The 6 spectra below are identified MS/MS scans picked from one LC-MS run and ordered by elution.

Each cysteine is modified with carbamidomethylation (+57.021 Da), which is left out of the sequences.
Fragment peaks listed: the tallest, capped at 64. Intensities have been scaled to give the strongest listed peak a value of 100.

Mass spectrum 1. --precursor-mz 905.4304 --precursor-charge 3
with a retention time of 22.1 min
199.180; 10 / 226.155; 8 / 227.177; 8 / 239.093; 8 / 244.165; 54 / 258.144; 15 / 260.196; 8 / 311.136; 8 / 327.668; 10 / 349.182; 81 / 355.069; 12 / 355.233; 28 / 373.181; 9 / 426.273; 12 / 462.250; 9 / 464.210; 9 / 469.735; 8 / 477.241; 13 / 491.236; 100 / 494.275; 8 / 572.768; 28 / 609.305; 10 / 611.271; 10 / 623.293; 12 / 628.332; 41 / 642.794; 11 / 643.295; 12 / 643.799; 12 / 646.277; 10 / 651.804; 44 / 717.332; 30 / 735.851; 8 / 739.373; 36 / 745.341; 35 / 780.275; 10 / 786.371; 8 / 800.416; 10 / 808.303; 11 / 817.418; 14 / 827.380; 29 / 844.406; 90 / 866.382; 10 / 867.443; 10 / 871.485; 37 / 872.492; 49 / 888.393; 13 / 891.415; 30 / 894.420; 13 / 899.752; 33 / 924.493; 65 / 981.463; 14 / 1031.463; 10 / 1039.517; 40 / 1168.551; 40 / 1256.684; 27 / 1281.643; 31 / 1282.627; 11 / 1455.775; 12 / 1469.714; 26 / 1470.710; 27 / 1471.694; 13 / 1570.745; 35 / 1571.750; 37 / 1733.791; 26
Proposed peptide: (+43.01)-RGQTCVVHYTGMLEDGKKFDSSR
P(correct): 0.99
Alternative assignments: nothing close
PTMs: carbamylation on the N-terminus; Calculated monoisotopic mass: 2713.2701 Da; Precursor neutral mass: 2713.269 Da
Identified fragments: y(3) 349.182, b(6)^2 373.181, y(4) 464.210, b(8)^2 491.236, b(9)^2 572.768, y(5) 611.271, b(10)^2 623.293, b(11)-H2O^2 642.794, b(11)-NH3^2 643.295, b(11)-NH3^2+i 643.799, b(5) 646.277, b(11)^2 651.804, b(12)^2 717.332, y(6) 739.373, b(6) 745.341, b(7)-NH3 827.380, b(7) 844.406, precursor-NH3^3 899.752, y(8) 924.493, b(8) 981.463, y(9) 1039.517, y(10) 1168.551, y(11) 1281.643, y(13) 1469.714, y(13)+i 1470.710, y(14) 1570.745, y(14)+i 1571.750, y(15) 1733.791

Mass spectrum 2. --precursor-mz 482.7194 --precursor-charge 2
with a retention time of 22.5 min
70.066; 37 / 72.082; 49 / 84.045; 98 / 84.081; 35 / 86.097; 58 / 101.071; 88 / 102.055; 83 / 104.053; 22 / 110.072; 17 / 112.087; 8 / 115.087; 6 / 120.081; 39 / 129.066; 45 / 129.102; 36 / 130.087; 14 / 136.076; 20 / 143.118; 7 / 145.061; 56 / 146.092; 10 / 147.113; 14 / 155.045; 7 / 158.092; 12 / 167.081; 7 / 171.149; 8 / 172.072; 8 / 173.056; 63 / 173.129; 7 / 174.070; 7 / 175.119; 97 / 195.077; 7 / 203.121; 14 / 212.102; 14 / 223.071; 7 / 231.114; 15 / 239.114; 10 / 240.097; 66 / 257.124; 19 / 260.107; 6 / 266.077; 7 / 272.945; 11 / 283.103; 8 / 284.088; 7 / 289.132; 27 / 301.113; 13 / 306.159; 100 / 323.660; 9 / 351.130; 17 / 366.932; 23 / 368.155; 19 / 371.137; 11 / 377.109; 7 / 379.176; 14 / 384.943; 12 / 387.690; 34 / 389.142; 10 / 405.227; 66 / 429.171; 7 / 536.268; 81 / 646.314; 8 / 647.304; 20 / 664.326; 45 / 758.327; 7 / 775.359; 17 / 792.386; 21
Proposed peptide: (+43.01)-EQQMVMR
P(correct): 0.99
Alternative assignments: nothing close
PTMs: carbamylation on the N-terminus; Calculated monoisotopic mass: 963.4266 Da; Precursor neutral mass: 963.424 Da
Identified fragments: V immonium 72.082, E-H2O immonium 84.045, Q immonium 101.071, E immonium 102.055, M immonium 104.053, R-NH3 immonium 112.087, a(1) 145.061, y(1)-NH3 158.092, b(1) 173.056, y(1) 175.119, int(MV-CO) 203.121, int(MV) 231.114, int(QQ) 257.124, int(QM) 260.107, b(2)-H2O 283.103, b(2)-NH3 284.088, y(2)-NH3 289.132, b(2) 301.113, y(2) 306.159, y(3) 405.227, b(3) 429.171, y(4) 536.268, y(5)-NH3 647.304, y(5) 664.326, y(6)-NH3 775.359, y(6) 792.386

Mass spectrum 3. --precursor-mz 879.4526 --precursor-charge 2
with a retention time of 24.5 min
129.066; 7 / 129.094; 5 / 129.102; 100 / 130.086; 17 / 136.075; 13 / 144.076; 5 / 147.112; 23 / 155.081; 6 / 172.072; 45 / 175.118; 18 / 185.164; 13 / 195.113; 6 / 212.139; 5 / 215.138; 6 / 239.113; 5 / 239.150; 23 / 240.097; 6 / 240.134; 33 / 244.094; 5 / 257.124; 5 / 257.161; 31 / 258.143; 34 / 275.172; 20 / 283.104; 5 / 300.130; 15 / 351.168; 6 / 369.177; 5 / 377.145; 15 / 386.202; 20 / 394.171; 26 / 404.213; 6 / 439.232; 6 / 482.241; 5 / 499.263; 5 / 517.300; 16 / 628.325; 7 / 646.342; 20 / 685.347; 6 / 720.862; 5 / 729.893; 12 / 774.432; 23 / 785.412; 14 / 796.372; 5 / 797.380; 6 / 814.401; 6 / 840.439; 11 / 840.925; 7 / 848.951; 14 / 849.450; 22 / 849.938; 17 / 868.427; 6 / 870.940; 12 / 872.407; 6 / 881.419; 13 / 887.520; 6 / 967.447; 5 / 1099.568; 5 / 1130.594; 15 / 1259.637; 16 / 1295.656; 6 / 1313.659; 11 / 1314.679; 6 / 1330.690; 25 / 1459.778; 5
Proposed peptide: (+43.01)-QQKAENELKELEQK
P(correct): 0.99
Alternative assignments: nothing close
PTMs: carbamylation on the N-terminus; Calculated monoisotopic mass: 1756.8955 Da; Precursor neutral mass: 1756.891 Da
Identified fragments: y(1)-H2O 129.102, y(1)-NH3 130.086, a(1) 144.076, y(1) 147.112, b(1) 172.072, int(EN) 244.094, y(2)-H2O 257.161, y(2)-NH3 258.143, y(2) 275.172, b(2)-NH3 283.104, b(2) 300.130, y(3)-H2O 386.202, y(3) 404.213, b(4)-NH3 482.241, b(4) 499.263, y(4) 517.300, y(5)-H2O 628.325, y(5) 646.342, y(12)^2 729.893, y(6) 774.432, y(13)-NH3^2 785.412, precursor-NH3^2 870.940, y(7) 887.520, b(8)-NH3 967.447, y(9) 1130.594, y(10) 1259.637, y(11)-NH3 1313.659, y(11) 1330.690

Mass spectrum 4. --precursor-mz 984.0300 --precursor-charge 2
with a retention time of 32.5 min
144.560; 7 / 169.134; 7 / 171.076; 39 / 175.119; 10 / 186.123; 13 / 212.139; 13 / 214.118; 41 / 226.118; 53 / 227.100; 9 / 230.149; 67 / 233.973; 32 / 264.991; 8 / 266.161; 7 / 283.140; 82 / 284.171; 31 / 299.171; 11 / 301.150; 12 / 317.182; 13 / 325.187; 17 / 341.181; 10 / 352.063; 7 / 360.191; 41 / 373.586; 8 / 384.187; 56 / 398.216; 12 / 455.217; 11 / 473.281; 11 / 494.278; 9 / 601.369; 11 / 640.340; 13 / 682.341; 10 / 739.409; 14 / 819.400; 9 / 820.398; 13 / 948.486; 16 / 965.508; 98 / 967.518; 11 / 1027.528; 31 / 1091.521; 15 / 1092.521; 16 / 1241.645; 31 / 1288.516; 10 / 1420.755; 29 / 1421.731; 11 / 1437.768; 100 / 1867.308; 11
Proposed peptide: (+43.01)-GISTKPVYIPEVELNHK
P(correct): 0.99
Alternative assignments: nothing close
PTMs: carbamylation on the N-terminus; Calculated monoisotopic mass: 1966.0524 Da; Precursor neutral mass: 1966.045 Da
Identified fragments: a(2) 186.123, int(TK-H2O) 212.139, b(2) 214.118, int(PE) 227.100, int(TK) 230.149, y(2)-H2O 266.161, b(3)-H2O 283.140, y(2) 284.171, int(STK-H2O) 299.171, b(3) 301.150, int(STK) 317.182, int(PVY) 360.191, b(4)-H2O 384.187, y(3) 398.216, y(5) 640.340, int(PEVELN) 682.341, y(6) 739.409, y(8)-NH3 948.486, y(8) 965.508, y(10) 1241.645, y(12)-NH3 1420.755, y(12) 1437.768

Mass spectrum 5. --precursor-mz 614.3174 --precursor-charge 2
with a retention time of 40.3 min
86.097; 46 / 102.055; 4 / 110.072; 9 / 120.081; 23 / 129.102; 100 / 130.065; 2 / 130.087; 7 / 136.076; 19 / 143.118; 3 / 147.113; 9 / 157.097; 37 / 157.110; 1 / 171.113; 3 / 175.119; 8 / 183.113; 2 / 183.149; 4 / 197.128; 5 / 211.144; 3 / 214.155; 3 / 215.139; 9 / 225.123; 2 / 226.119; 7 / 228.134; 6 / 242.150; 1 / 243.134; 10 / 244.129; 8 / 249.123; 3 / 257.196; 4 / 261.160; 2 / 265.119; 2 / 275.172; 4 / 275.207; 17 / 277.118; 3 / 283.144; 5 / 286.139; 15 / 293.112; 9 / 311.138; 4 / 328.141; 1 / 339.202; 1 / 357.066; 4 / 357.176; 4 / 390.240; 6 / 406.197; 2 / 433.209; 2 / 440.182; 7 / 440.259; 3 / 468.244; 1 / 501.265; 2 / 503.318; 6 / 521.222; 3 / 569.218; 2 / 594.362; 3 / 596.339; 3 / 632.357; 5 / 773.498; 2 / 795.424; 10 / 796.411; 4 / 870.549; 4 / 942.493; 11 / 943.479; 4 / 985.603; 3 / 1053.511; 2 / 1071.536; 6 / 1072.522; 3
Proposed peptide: (+43.01)-IEFYELDKK
P(correct): 0.99
Alternative assignments: nothing close
PTMs: carbamylation on the N-terminus; Calculated monoisotopic mass: 1226.6183 Da; Precursor neutral mass: 1226.620 Da
Identified fragments: L/I immonium 86.097, E immonium 102.055, F immonium 120.081, a(1) 129.102, y(1)-NH3 130.087, Y immonium 136.076, y(1) 147.113, b(1) 157.097, int(EL-CO) 215.139, int(EL-H2O) 225.123, int(EL) 243.134, int(DK) 244.129, int(EF-CO) 249.123, y(2)-H2O 257.196, int(YE-CO) 265.119, y(2) 275.207, int(EF) 277.118, int(FY-CO) 283.144, b(2) 286.139, int(YE) 293.112, int(FY) 311.138, int(YEL) 406.197, b(3) 433.209, int(EFY) 440.182, y(4) 503.318, int(YELD) 521.222, y(5) 632.357, y(6) 795.424, y(7) 942.493, y(8) 1071.536

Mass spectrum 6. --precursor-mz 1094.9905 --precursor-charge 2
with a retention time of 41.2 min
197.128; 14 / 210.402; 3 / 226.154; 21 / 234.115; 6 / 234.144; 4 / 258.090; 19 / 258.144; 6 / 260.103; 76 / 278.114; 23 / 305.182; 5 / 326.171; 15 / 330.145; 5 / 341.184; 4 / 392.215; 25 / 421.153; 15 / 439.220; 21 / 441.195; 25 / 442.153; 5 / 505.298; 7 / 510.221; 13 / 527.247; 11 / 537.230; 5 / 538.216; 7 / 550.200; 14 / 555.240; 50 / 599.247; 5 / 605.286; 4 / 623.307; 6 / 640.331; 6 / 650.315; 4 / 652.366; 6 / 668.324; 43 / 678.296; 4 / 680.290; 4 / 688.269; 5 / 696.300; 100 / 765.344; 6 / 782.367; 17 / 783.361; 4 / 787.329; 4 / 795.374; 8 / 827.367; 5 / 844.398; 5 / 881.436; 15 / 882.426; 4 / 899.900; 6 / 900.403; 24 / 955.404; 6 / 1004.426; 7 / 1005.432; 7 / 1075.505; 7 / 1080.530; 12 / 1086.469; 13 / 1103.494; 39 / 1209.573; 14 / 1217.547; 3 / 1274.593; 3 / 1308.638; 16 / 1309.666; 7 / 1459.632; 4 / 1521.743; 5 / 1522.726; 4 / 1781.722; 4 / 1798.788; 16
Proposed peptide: (+43.01)-SFIPKDNQNFCVPCYEK
P(correct): 0.99
Alternative assignments: nothing close
PTMs: carbamylation on the N-terminus; Calculated monoisotopic mass: 2187.9718 Da; Precursor neutral mass: 2187.966 Da
Identified fragments: y(2)-H2O 258.144, b(2)-H2O 260.103, b(2) 278.114, int(PKD) 341.184, int(PCY) 421.153, y(3) 439.220, int(PCYE) 550.200, y(4) 599.247, y(5)-H2O 678.296, y(5) 696.300, y(12)^2 787.329, y(6) 795.374, y(14)^2 899.900, y(7) 955.404, precursor-NH3^2 1086.469, b(10)-NH3 1217.547, y(14) 1798.788

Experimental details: Sample origin: Homo sapiens. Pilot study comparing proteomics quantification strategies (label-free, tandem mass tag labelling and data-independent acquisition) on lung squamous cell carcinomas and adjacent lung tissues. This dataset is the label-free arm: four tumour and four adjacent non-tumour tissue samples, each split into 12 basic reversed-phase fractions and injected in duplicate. Conditions of this sample: material: lung tissue; clinical group: lung squamous cell carcinoma tumor; method: label-free LC-MS/MS, Q Exactive, basic reversed-phase fractionation; fraction: bRPLC fraction 10. Proteolysis was carried out with trypsin. The data were collected using HCD fragmentation.